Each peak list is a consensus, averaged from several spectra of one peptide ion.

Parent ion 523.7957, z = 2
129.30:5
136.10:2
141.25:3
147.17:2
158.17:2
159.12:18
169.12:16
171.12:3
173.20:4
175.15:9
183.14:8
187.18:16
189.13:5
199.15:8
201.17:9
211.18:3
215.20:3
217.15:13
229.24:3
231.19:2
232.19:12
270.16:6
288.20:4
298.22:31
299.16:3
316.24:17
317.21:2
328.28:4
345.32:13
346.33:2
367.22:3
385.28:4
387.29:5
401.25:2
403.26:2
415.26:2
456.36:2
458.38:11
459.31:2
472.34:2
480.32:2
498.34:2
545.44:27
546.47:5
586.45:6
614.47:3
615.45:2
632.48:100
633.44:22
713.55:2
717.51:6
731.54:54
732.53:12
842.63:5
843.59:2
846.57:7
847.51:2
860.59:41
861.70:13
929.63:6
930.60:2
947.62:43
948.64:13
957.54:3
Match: VSEVSSILGR, 0.99
Modified residues: none; Intensity explained: 80%; Stretches of unproven order: none
Labelled peaks:
- 175.15: y1
- 232.19: y2
- 345.32: y3
- 458.38: y4
- 545.44: y5
- 632.48: y6
- 731.54: y7
- 860.59: y8
- 947.62: y9
- 187.18: b2
- 316.24: b3
- 415.26: b4
- 158.17: y1-NH3
- 215.20: y2-NH3
- 328.28: y3-NH3
- 614.47: y6-H2O
- 713.55: y7-H2O
- 842.63: y8-H2O
- 929.63: y9-H2O
- 169.12: b2-H2O
- 298.22: b3-H2O
- 159.12: a2
- 288.20: a3
- 387.29: a4
- 459.31: y4 iso1
- 546.47: y5 iso1
- 633.44: y6 iso1
- 732.53: y7 iso1
- 861.70: y8 iso1
- 948.64: y9 iso1

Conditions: Sample: Zea mays. The spectra were recorded with HCD fragmentation. Low-resolution MS/MS; allow 0.5 m/z on fragment masses.